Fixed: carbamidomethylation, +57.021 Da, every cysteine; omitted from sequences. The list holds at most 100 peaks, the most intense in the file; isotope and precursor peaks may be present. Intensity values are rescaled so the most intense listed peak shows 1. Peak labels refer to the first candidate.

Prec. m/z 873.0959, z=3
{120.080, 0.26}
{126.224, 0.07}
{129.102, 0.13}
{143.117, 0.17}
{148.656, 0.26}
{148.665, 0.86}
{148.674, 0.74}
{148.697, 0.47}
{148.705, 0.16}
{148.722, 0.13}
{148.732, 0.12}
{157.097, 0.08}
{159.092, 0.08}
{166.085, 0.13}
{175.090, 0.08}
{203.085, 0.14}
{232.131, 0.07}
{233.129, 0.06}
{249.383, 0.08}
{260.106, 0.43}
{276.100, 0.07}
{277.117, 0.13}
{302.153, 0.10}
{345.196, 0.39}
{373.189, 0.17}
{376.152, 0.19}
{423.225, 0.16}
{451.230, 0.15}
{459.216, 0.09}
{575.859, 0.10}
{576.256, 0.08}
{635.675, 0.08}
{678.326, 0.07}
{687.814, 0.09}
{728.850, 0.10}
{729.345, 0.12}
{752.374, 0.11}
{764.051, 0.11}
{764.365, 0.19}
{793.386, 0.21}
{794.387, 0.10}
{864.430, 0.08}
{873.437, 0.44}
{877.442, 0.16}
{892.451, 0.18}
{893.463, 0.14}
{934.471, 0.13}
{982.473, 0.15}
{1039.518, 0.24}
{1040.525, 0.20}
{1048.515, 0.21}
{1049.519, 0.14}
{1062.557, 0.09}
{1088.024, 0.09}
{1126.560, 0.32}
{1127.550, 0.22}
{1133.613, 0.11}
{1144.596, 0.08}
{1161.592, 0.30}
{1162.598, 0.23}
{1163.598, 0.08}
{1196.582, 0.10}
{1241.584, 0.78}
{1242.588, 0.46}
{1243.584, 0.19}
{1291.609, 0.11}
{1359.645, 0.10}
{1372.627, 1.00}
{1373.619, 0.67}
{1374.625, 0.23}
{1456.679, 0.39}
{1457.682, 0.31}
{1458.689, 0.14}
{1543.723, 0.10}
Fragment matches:
mz,ion
120.08,imm(F)
157.10,a2
166.09,y1
277.12,y2-18
376.15,int PYD
423.23,y3
728.85,y12^2
729.35,y12^2 iso1
752.37,y6
764.37,b7
877.44,b8
934.47,b9
982.47,y8
1048.52,b10
1049.52,b10 iso1
1161.59,b11
1162.60,b11 iso1
1163.60,b11 iso2
1196.58,y10
1359.65,y11
1456.68,y12
1457.68,y12 iso1
1458.69,y12 iso2
Interpretation: SPPYTAFLGNLPYDVTEESIKEF
ID confidence: confident
Elemental formula: C122H177N25O39
Explained intensity: 25%
Cleavages seen: 11 of 22
Protein: Eukaryotic translation initiation factor 4B (EIF4B, P23588)
Taxon: Homo sapiens

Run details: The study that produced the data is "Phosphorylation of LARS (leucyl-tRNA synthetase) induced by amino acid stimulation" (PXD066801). The sample derives from Homo sapiens. Experimental condition: strain: HEK293T; material: cells; genotype: overexpression of FLAG-tagged LARS; extract: anti-FLAG affinity purification, in-gel digest of LARS band. Protein digestion was performed with trypsin. MS/MS acquired on Orbitrap Eclipse.